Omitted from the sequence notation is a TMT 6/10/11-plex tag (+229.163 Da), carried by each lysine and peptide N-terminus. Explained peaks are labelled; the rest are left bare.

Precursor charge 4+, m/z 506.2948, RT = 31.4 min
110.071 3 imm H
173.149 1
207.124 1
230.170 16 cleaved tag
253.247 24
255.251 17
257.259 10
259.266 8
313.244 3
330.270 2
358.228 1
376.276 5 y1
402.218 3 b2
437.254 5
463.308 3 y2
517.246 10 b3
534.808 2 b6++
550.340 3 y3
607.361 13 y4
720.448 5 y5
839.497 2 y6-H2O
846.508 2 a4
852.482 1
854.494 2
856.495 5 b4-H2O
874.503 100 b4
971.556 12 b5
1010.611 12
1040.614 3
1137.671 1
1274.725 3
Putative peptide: GDDKPPPHLGSSK (0.99)
Chemical formula: C81[13C]12H151N20[15N]3O26
Calculated mass: 2021.1514 Da
Precursor error: -0.7 ppm
Intensity explained: 66%
Backbone bonds with an ion: 10 of 12
Measured neutral mass: 2021.150 Da
Order not fixed by the main ion series: G1-D2, P7-H8

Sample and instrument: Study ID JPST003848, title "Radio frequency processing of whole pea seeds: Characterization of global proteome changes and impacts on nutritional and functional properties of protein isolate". Sample source (organism): Lathyrus oleraceus subsp. oleraceus. The sample: material: seed protein isolate. Protease: trypsin. Mass spectrometer used: Q Exactive.